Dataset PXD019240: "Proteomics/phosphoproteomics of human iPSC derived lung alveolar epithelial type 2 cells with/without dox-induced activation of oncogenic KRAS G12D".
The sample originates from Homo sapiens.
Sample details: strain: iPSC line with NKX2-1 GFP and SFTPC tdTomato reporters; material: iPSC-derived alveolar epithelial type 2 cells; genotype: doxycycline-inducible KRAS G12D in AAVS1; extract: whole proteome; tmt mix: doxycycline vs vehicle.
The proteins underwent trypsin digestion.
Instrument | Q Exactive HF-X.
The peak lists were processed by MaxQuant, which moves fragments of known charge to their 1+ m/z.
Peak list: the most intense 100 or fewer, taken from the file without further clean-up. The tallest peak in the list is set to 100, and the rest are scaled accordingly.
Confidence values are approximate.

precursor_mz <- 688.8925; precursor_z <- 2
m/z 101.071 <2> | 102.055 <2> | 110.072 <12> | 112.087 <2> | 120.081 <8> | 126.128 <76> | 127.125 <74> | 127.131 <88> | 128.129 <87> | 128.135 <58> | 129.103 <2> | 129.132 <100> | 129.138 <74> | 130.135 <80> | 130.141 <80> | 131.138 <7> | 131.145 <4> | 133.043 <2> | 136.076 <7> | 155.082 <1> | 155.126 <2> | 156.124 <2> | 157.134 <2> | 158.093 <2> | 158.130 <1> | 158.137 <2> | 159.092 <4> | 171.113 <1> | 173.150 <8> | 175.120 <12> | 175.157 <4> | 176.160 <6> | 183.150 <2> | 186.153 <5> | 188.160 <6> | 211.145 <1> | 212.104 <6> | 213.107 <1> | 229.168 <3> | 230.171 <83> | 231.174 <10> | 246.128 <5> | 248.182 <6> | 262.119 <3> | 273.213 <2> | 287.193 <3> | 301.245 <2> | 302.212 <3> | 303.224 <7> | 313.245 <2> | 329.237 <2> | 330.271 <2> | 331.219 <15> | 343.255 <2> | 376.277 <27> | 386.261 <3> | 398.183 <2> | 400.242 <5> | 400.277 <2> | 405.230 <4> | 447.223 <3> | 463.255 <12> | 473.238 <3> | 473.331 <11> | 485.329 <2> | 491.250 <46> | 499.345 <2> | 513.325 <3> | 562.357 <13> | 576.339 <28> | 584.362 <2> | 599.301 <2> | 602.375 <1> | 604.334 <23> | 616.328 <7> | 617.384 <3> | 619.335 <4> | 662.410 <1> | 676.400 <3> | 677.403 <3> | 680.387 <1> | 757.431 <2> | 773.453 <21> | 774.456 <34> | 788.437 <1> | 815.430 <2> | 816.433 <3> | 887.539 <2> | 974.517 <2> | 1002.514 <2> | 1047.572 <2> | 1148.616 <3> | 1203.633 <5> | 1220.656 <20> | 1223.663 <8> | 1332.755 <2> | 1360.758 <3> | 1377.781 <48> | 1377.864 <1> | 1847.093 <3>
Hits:
* (tmt)-TC(cam)IPNWK(tmt) (98%)
Theoretical neutral mass: 1375.7688 Da
Intensity explained: 76%
Bonds covered: 6 of 6
Protein: Sortilin-related receptor (SORL1, Q92673)
Species: Homo sapiens
Measured neutral mass: 1375.770 Da
Identified fragments: 376.28 = y1 +K(tmt), 562.36 = y2 +W, 676.40 = y3 +N, 773.45 = y4 +P, 331.22 = b1 +(tmt)-T, 491.25 = b2 +C(cam), 604.33 = b3 +I, 815.43 = b5 +PN, 473.24 = b2-H2O, 303.22 = a1, 463.26 = a2, 576.34 = a3, 680.39 = prec-NH3++, 398.18 = int(PNW), 133.04 = C(cam) immonium, 159.09 = W immonium, 230.17 = cleaved tag, 126.13 = reporter, 127.13 = reporter, 127.13 = reporter, 128.13 = reporter, 128.14 = reporter, 129.13 = reporter, 129.14 = reporter, 130.14 = reporter, 130.14 = reporter, 131.14 = reporter, 131.15 = reporter, 231.17 = cleaved tag isotope